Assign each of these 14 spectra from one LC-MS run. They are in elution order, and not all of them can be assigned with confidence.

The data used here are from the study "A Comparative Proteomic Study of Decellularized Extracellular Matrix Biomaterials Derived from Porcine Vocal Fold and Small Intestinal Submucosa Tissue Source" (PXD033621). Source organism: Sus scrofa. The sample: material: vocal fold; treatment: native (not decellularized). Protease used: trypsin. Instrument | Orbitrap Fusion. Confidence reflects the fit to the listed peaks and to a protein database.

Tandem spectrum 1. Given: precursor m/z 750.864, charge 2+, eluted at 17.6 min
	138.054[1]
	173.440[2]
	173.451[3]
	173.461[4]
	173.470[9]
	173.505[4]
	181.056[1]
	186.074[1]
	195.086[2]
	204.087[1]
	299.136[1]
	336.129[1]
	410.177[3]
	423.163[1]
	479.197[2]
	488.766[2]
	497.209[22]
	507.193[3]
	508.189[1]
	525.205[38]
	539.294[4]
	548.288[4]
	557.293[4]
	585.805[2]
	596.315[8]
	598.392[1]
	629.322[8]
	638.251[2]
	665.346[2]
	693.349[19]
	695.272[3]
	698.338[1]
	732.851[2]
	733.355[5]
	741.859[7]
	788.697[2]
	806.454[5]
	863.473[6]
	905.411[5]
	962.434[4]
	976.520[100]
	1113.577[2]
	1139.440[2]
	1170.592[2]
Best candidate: DGASGHP[Oxidation]GPIGPP[Oxidation]GPR - 65%
Marked peaks: int GH (195.086), y(10)(2+) (488.766), a(6) (497.209), b(6)-18 (507.193), b(6) (525.205), y(5) (539.294), y(11)(2+) (557.293), y(12)(2+) (585.805), y(6) (596.315), y(13)(2+) (629.322), b(7) (638.251), y(15)(2+) (693.349), b(8) (695.272), parent-18(2+) (741.859), y(8) (806.454), y(9) (863.473), b(10) (905.411), b(11) (962.434), y(10) (976.520), y(11) (1113.577), y(12) (1170.592)

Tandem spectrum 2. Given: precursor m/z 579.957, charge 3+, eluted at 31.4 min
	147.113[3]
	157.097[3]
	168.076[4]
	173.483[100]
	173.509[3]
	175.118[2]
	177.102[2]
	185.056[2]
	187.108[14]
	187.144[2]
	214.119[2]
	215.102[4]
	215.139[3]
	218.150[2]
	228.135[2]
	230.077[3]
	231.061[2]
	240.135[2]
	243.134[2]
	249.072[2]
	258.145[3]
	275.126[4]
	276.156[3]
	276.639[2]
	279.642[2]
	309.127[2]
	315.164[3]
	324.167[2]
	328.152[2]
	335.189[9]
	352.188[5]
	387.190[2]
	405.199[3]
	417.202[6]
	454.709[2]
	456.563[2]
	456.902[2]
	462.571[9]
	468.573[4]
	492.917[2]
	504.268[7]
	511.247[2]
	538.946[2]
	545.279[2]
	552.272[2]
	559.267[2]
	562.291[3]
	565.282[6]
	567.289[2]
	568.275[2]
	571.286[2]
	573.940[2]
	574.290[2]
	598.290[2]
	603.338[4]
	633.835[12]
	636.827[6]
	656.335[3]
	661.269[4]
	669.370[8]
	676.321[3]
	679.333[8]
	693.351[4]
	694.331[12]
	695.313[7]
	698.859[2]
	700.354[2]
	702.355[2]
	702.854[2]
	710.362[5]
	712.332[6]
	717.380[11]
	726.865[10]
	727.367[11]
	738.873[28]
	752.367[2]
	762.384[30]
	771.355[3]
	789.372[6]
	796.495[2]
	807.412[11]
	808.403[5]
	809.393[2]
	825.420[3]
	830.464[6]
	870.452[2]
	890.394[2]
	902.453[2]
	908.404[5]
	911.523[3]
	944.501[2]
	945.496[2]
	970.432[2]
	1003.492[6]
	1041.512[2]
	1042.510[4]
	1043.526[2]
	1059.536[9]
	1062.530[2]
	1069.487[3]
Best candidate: HHAAYVNN[Deamidated]LNVVEEK - 85% or HHAAYVN[Deamidated]NLNVVEEK - 15%
Marked peaks (top candidate): y(1) (147.113), y(2)-18 (258.145), b(2) (275.126), y(2) (276.156), b(3)-18 (328.152), y(3)-18 (387.190), y(3) (405.199), b(4) (417.202), b(8)(2+) (454.709), y(4) (504.268), b(9)(2+) (511.247), b(10)-18(2+) (559.267), b(10)(2+) (568.275), y(5) (603.338), b(6) (679.333), y(6)-17 (700.354), y(6) (717.380), y(7) (830.464), b(8)-18 (890.394), b(8) (908.404), y(8) (945.496), y(9)-17 (1042.510), y(9) (1059.536)

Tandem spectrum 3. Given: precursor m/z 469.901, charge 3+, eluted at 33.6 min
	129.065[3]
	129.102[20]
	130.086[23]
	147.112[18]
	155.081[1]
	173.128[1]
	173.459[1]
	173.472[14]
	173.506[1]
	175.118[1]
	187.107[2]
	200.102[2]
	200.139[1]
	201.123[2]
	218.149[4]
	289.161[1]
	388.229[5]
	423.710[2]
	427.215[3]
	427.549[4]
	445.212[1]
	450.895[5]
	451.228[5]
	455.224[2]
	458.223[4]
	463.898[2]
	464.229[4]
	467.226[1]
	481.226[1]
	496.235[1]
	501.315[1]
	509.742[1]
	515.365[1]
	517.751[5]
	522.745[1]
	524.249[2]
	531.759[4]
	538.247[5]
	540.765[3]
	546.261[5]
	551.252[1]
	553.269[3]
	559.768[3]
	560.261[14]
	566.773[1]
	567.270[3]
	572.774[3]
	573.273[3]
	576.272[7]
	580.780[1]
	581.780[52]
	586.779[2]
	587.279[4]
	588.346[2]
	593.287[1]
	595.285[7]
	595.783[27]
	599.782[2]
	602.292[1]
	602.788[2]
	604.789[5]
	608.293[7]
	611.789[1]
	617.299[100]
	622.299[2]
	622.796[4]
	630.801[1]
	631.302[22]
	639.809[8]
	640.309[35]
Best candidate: not identified

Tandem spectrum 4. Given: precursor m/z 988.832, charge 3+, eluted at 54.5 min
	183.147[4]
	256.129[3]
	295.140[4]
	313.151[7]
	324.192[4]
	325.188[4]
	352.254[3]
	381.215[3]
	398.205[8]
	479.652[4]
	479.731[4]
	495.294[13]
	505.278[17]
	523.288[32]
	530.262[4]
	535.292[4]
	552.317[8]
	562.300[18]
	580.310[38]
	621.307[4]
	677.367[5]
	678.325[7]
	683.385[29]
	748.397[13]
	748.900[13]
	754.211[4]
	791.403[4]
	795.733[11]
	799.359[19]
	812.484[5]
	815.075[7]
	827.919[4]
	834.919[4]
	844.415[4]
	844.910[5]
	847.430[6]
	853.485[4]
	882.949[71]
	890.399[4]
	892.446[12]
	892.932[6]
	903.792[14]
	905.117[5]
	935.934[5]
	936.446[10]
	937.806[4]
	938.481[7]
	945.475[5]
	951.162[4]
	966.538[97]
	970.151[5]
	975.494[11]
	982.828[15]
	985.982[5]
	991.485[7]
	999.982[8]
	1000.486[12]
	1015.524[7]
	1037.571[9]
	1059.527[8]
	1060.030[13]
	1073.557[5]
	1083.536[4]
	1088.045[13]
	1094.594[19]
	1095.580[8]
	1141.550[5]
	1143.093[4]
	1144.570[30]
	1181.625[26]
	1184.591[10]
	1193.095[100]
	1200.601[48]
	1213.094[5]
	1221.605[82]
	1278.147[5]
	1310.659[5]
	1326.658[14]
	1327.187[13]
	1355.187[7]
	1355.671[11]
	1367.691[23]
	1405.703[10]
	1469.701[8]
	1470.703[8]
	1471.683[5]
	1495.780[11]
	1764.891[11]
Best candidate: GPTGPIGPP[Oxidation]GPAGQPGDKGESGAP[Oxidation]GLP[Oxidation]GIAGPR - 70%
Marked peaks: b(3) (256.129), b(4)-18 (295.140), b(4) (313.151), int GPIG (325.188), int IGPP[Oxidation] (381.215), int PGDK (398.205), a(6) (495.294), b(6)-18 (505.278), b(6) (523.288), a(7) (552.317), b(7)-18 (562.300), b(7) (580.310), b(8) (677.367), y(7) (683.385), y(16)(2+) (748.397), y(16)(2+) iso1 (748.900), b(19)(2+) (827.919), b(10) (847.430), y(9) (853.485), y(19)(2+) (882.949), b(20)(2+) (892.446), y(30)(3+) (903.792), y(10) (966.538), y(21)(2+) (975.494), parent-18(3+) (982.828), b(23)(2+) (999.982), b(23)(2+) iso1 (1000.486), b(12) (1015.524), y(11) (1037.571), y(23)(2+) (1059.527), y(23)(2+) iso1 (1060.030), y(24)(2+) (1088.045), y(12) (1094.594), b(26)(2+) (1141.550), y(25)(2+) (1144.570), y(13) (1181.625), y(26)-17(2+) (1184.591), y(26)(2+) (1193.095), b(14) (1200.601), y(27)-17(2+) (1213.094), y(27)(2+) (1221.605), y(28)(2+) (1278.147), y(14) (1310.659), y(29)(2+) (1326.658), y(30)(2+) (1355.187), y(15) (1367.691), y(31)(2+) (1405.703), b(17) (1469.701), b(17) iso1 (1470.703), y(16) (1495.780), y(19) (1764.891)

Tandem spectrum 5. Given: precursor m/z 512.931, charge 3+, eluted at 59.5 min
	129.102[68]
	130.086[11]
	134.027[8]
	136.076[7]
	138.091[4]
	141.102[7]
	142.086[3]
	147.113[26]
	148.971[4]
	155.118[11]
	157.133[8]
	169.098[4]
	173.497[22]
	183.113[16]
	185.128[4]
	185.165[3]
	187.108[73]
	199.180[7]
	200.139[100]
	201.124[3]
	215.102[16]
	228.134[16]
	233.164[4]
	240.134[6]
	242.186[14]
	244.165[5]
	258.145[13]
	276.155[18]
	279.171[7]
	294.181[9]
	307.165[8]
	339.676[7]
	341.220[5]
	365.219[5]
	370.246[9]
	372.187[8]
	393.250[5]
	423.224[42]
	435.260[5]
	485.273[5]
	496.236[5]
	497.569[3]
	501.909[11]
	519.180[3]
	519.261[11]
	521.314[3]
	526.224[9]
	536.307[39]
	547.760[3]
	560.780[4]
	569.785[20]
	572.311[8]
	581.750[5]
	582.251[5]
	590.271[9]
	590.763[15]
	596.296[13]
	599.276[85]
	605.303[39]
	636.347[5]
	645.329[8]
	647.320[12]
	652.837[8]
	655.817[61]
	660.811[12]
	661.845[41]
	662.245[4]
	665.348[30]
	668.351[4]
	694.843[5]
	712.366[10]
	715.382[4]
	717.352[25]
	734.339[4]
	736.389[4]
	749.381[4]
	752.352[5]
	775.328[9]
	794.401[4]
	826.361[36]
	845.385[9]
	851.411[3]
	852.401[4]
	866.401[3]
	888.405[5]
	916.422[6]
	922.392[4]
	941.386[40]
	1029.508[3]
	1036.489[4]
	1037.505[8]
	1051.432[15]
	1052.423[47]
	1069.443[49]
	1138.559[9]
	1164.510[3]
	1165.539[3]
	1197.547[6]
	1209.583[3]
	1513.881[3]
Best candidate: no peptide assigned

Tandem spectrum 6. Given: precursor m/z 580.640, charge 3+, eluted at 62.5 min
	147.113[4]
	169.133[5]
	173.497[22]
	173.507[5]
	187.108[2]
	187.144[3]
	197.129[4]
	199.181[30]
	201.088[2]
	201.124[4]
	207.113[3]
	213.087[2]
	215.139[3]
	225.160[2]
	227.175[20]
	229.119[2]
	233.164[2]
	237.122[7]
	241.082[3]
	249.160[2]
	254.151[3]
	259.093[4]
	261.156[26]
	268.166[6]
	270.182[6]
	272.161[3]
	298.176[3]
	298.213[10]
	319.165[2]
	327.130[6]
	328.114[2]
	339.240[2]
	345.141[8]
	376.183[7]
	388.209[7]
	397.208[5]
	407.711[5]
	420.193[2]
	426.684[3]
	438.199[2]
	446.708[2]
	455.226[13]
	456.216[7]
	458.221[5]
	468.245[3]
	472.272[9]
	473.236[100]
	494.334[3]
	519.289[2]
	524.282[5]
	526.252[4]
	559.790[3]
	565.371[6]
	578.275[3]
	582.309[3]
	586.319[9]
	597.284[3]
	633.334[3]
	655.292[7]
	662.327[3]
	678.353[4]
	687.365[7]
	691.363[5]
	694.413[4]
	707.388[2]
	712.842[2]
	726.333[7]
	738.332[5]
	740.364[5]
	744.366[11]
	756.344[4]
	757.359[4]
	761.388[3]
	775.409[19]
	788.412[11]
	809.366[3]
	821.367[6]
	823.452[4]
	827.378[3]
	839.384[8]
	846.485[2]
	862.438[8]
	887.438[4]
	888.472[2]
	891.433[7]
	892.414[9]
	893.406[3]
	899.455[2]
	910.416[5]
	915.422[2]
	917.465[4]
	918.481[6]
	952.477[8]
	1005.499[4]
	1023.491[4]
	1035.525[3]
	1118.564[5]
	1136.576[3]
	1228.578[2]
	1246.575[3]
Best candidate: LIAPVAEEETTIPN[Deamidated]NK - 95%
Marked peaks: y(1) (147.113), int PV-28 (169.133), int TI-28 (187.144), int PV (197.129), a(2) (199.181), int AE (201.088), int PN[Deamidated] (213.087), int TI (215.139), b(2) (227.175), y(4)(2+) (237.122), int EE-18 (241.082), int EE (259.093), y(2) (261.156), int APV (268.166), b(3) (298.213), int PN[Deamidated]N (327.130), y(3) (376.183), int PVAE (397.208), y(4)-18 (455.226), y(4) (473.236), b(5) (494.334), int PVAEE (526.252), b(6) (565.371), y(5) (586.319), int PVAEEE (655.292), y(6) (687.365), b(7) (694.413), y(13)-18(2+) (712.842), y(7) (788.412), b(8) (823.452), y(8)-18 (899.455), y(8) (917.465), b(11)-18 (1136.576), y(11)-18 (1228.578), y(11) (1246.575)

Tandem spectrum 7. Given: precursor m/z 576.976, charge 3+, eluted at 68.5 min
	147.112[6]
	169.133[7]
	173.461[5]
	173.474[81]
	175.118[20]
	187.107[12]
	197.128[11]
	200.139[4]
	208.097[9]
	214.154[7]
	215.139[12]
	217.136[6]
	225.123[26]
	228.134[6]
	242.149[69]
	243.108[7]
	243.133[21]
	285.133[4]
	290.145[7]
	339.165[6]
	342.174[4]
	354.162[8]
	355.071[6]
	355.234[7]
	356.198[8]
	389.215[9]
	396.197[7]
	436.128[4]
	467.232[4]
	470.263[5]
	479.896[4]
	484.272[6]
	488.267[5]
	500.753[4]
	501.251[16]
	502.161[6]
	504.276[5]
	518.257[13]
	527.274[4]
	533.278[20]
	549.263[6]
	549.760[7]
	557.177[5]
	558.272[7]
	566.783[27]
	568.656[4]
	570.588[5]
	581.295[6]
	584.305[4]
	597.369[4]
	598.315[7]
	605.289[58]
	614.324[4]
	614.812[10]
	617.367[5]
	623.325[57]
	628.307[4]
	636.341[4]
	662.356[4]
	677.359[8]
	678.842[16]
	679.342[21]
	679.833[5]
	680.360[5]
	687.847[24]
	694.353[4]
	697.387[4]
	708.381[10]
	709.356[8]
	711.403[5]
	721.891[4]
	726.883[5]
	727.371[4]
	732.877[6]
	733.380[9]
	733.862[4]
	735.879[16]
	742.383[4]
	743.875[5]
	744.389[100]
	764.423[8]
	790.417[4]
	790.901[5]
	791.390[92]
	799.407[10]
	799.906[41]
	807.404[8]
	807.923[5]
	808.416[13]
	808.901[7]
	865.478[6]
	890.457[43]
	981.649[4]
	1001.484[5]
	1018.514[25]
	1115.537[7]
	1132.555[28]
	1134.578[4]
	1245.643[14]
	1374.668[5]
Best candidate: IQLELNQVK[Carboxymethyl]SEVDR - 75%
Marked peaks: y(1) (175.118), int LN-28 (200.139), a(2) (214.154), int LE-28 (215.139), b(2)-17 (225.123), int LN (228.134), b(2) (242.149), int NQ (243.108), int LE (243.133), y(2) (290.145), b(3) (355.234), y(3) (389.215), y(6)(2+) (396.197), int LELN (470.263), b(4) (484.272), y(8)-18(2+) (500.753), y(8)-17(2+) (501.251), y(4) (518.257), y(9)-17(2+) (558.272), y(9)(2+) (566.783), y(5) (605.289), y(10)-18(2+) (614.324), y(10)-17(2+) (614.812), y(10)(2+) (623.325), y(11)-18(2+) (678.842), y(11)-18(2+) iso1 (679.342), y(11)(2+) (687.847), b(6) (711.403), y(12)-17(2+) (735.879), y(12)(2+) (744.389), y(6) (791.390), y(13)-18(2+) (799.407), y(13)-17(2+) (799.906), y(13)(2+) (808.416), y(7) (890.457), y(8)-17 (1001.484), y(8) (1018.514), y(9)-17 (1115.537), y(9) (1132.555), y(10) (1245.643)

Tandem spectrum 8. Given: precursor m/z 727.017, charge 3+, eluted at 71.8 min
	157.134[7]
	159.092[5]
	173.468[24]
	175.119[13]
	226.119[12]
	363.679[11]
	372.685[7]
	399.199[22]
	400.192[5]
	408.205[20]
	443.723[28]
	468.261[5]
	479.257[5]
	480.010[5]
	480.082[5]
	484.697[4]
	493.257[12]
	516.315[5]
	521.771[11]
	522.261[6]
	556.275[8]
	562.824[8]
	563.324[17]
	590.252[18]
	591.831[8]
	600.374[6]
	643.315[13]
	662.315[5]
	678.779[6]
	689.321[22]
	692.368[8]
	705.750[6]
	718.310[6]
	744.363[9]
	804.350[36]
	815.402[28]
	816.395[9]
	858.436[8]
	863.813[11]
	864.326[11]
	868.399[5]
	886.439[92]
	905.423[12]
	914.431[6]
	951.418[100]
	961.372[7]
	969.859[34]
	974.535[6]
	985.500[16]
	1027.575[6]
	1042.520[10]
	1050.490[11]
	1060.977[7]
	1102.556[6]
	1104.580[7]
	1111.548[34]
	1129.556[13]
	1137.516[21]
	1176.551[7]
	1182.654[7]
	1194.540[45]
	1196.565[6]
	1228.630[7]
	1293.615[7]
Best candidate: RGTGGVDTAAVGSVFDVS[Formyl]NADR - 85%
Marked peaks: y(1) (175.119), b(8)-18(2+) (363.679), b(8)(2+) (372.685), b(9)-18(2+) (399.199), b(9)(2+) (408.205), b(10)(2+) (443.723), b(11)(2+) (493.257), b(12)(2+) (521.771), b(13)-18(2+) (556.275), y(5) (590.252), b(7) (643.315), y(6) (689.321), b(8) (744.363), y(7) (804.350), b(9) (815.402), b(10) (886.439), y(8) (951.418), b(11) (985.500), b(12) (1042.520), y(9) (1050.490), b(13)-18 (1111.548), b(13) (1129.556), y(10) (1137.516), y(11) (1194.540), b(14) (1228.630), y(12) (1293.615)

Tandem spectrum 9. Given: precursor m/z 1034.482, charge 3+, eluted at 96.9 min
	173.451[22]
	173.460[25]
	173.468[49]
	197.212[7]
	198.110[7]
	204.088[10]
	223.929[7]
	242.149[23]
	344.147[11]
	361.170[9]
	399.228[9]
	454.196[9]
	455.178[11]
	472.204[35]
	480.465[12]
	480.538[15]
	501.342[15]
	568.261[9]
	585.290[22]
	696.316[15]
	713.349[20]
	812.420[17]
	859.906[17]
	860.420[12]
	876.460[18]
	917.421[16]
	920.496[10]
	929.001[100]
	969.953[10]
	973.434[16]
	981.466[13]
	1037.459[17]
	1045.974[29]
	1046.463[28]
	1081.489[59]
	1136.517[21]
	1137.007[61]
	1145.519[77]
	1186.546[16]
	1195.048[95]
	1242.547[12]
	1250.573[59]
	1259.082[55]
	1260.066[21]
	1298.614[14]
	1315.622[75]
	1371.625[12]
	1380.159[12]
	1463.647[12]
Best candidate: N[Deamidated]DLQLQVQAEQDNLNDAEERC[Carboxymethyl]DQLIK - 90%
Marked peaks: int LQ (242.149), b(3) (344.147), b(4)-18 (454.196), b(4)-17 (455.178), b(4) (472.204), y(4) (501.342), b(5)-17 (568.261), b(5) (585.290), b(6)-17 (696.316), b(6) (713.349), b(7) (812.420), y(14)(2+) (859.906), y(15)(2+) (917.421), y(17)-17(2+) (1037.459), y(17)(2+) (1045.974), y(18)(2+) (1081.489), y(19)-18(2+) (1136.517), y(19)-17(2+) (1137.007), y(19)(2+) (1145.519), y(20)-17(2+) (1186.546), y(20)(2+) (1195.048), y(21)-17(2+) (1250.573), y(21)(2+) (1259.082), y(22)(2+) (1315.622)

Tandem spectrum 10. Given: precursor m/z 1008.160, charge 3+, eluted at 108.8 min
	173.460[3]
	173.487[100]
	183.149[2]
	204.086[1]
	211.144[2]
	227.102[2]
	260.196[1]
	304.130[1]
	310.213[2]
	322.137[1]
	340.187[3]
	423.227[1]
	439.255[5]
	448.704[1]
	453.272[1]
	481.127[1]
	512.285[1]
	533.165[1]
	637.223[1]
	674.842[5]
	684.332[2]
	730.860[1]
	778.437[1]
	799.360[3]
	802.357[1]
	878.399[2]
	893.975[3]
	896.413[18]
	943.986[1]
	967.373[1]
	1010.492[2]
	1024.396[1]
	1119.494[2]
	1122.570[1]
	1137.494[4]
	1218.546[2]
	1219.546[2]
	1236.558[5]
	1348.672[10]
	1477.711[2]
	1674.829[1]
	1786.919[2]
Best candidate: YASIC[Carboxymethyl]QQN[Deamidated]GIVPIVEPEILPDGDHDLK - 95%
Marked peaks: y(2) (260.196), b(3)-18 (304.130), int IVP (310.213), b(3) (322.137), int PEI (340.187), int PIVE (439.255), y(8)(2+) (448.704), int PEIL (453.272), y(4) (512.285), int C[Carboxymethyl]QQN[Deamidated] (533.165), int PDGDHD (637.223), y(12)(2+) (674.842), y(6) (684.332), y(13)-17(2+) (730.860), y(7) (799.360), y(8)-18 (878.399), y(16)(2+) (893.975), y(8) (896.413), b(8) (967.373), b(9) (1024.396), b(10)-18 (1119.494), y(10) (1122.570), b(10) (1137.494), b(11)-18 (1218.546), b(11)-17 (1219.546), b(11) (1236.558), y(12) (1348.672), y(13) (1477.711), b(15) (1674.829), y(16) (1786.919)

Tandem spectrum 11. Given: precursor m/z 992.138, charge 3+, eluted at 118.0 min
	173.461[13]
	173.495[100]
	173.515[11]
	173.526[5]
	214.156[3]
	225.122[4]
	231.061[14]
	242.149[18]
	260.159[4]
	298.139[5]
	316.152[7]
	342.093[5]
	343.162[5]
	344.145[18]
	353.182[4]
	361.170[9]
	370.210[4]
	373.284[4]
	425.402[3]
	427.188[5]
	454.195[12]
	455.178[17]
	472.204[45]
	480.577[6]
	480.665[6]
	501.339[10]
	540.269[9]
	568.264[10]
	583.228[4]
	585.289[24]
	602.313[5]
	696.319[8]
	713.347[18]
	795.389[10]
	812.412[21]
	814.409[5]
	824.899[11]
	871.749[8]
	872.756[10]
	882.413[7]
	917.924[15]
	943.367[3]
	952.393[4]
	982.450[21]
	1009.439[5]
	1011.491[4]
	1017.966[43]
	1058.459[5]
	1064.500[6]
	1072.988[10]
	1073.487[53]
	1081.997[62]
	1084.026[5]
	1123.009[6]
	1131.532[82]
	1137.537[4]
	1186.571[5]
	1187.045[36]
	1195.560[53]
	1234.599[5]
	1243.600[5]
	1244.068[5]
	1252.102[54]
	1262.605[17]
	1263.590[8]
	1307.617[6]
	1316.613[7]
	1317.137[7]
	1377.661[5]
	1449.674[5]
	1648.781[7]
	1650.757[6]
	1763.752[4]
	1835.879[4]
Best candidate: N[Deamidated]DLQLQVQAEADSLADAEERC[Carboxymethyl]DQLIK - 98%
Marked peaks: int LQ-28 (214.156), b(2) (231.061), int LQ (242.149), a(3) (316.152), b(3) (344.145), int QLQ (370.210), y(3) (373.284), b(4)-18 (454.195), b(4)-17 (455.178), b(4) (472.204), y(4) (501.339), b(5)-17 (568.264), b(5) (585.289), b(6)-17 (696.319), b(6) (713.347), b(7)-17 (795.389), b(7) (812.412), y(14)(2+) (824.899), y(15)(2+) (882.413), y(16)(2+) (917.924), y(17)(2+) (982.450), y(18)(2+) (1017.966), y(19)-18(2+) (1072.988), y(19)-17(2+) (1073.487), y(19)(2+) (1081.997), y(20)-17(2+) (1123.009), y(20)(2+) (1131.532), y(21)-17(2+) (1187.045), y(21)(2+) (1195.560), y(22)-17(2+) (1243.600), y(22)(2+) (1252.102), y(10) (1262.605), y(23)-17(2+) (1307.617), y(14) (1648.781)

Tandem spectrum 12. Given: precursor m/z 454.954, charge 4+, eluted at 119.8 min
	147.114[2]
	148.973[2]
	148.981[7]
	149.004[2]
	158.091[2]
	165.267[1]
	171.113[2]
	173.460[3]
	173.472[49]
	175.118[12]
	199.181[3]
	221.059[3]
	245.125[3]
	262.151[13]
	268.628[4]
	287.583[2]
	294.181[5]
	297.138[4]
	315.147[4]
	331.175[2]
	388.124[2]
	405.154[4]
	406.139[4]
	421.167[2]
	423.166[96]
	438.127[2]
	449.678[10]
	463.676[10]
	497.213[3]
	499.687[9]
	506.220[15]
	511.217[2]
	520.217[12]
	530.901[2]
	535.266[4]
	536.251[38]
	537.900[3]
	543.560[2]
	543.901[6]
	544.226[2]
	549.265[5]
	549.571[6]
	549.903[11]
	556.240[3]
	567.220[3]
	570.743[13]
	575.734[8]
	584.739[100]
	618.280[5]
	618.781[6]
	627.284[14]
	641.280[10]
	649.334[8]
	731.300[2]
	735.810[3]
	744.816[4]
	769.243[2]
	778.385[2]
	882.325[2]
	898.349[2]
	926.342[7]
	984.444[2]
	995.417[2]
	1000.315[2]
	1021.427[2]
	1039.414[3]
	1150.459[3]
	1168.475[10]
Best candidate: GLGTDEDSLIEIIC[Carboxymethyl]SR + a calcium ion in place of two protons (+37.947 Da) (site open) - 90%
Marked peaks: y(1)-17 (158.091), b(2) (171.113), y(1) (175.118), y(2)-17 (245.125), y(2) (262.151), y(4)(2+) (268.628), y(3)-18 (405.154), y(3)-17 (406.139), y(3) (423.166), y(4) (536.251), y(5) (649.334), y(12)-18(2+) (735.810), y(12)(2+) (744.816), y(6) (778.385), a(9) (898.349), b(9) (926.342), b(11)-18 (1150.459), b(11) (1168.475)

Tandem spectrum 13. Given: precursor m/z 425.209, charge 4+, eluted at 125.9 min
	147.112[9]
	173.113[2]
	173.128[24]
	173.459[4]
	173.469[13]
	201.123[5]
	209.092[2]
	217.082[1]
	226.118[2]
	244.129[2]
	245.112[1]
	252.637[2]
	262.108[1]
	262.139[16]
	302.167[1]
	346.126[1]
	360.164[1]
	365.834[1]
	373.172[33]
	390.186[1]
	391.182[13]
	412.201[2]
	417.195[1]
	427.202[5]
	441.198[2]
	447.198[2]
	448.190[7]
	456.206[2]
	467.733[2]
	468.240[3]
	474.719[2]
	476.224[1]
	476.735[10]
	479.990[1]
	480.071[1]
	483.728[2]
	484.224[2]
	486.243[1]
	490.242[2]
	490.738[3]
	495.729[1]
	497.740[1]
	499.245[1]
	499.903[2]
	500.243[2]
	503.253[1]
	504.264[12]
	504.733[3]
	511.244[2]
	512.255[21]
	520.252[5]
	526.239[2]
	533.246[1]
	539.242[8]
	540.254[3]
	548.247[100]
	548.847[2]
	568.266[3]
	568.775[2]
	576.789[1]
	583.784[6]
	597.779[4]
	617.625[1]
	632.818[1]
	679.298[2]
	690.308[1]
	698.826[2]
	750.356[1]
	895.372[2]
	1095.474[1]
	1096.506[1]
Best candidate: SLTDELALVDVLEDK plus a calcium ion in place of two protons (+37.947 Da), site not determined - 90%
Marked peaks: y(1) (147.112), a(2) (173.128), b(2) (201.123), y(2)-18 (244.129), y(2)-17 (245.112), y(4)(2+) (252.637), y(2) (262.139), b(3) (302.167), int TDE (346.126), y(3)-18 (373.172), y(3) (391.182), b(4) (417.195), y(8)-17(2+) (476.224), y(4) (504.264), y(9)-18(2+) (511.244), y(9)(2+) (520.252), y(10)(2+) (576.789), y(12)-17(2+) (690.308), y(12)(2+) (698.826), b(10) (1095.474)

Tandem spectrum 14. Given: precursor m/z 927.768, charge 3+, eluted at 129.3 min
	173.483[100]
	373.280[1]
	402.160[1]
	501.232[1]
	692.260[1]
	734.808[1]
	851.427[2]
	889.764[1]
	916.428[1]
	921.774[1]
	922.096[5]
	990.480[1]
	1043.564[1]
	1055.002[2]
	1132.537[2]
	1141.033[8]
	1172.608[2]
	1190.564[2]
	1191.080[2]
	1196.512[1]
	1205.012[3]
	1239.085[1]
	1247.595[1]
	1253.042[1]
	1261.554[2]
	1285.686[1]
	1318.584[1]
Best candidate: DATNVGDEGGFAPNILENNEALELLK, carrying a calcium ion in place of two protons (+37.947 Da) at an undetermined site - 40%
Marked peaks: y(3) (373.280), b(4) (402.160), b(5) (501.232), parent-18(3+) (921.774), parent-17(3+) (922.096), y(9) (1043.564), y(19)(2+) (1055.002), y(21)-17(2+) (1132.537), y(21)(2+) (1141.033), y(10) (1172.608), y(22)(2+) (1190.564), y(23)-17(2+) (1239.085), y(23)(2+) (1247.595), y(11) (1285.686)